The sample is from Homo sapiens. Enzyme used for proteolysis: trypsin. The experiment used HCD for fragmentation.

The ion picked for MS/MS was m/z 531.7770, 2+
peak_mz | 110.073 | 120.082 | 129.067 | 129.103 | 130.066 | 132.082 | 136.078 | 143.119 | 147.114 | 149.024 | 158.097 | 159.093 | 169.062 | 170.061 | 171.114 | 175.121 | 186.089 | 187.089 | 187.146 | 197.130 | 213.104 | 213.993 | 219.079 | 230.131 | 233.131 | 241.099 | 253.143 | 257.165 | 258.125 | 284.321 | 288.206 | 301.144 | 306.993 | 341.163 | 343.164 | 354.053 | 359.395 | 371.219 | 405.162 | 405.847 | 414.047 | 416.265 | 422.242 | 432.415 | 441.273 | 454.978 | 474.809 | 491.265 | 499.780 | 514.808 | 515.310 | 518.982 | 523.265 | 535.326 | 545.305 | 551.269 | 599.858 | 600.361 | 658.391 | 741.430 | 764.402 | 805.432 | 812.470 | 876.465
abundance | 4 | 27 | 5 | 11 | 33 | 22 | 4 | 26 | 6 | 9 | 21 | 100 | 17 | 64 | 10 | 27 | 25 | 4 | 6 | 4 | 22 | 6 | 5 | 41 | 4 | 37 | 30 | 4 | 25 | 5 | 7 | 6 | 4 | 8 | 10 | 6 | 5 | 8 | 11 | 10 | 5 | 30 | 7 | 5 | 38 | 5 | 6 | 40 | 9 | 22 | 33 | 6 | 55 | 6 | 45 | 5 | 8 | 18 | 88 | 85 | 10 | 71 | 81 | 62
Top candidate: WAM[Oxidation]LEQIR, secure, 99%
Molecular formula: C47H75N13O13S
Error: +6.2 ppm
Bond coverage: 7 of 7
Protein match: Dual E2 ubiquitin-conjugating enzyme/E3 ubiquitin-protein ligase BIRC6 (BIRC6, Q9NR09)
Position in protein: 4738-4745
Measured neutral mass: 1061.539 Da
Explained peaks: Imm-W at 159.093, y1 at 175.121, a2 at 230.131, b2 at 258.125, y2 at 288.206, b3-CH4SO at 341.163, b3 at 405.162, y3 at 416.265, precursor-CH4SO++ at 499.780, precursor-NH3++ at 523.265, y4 at 545.305, y5 at 658.391, y6-CH4SO at 741.430, y6 at 805.432, y7-CH4SO at 812.470, y7 at 876.465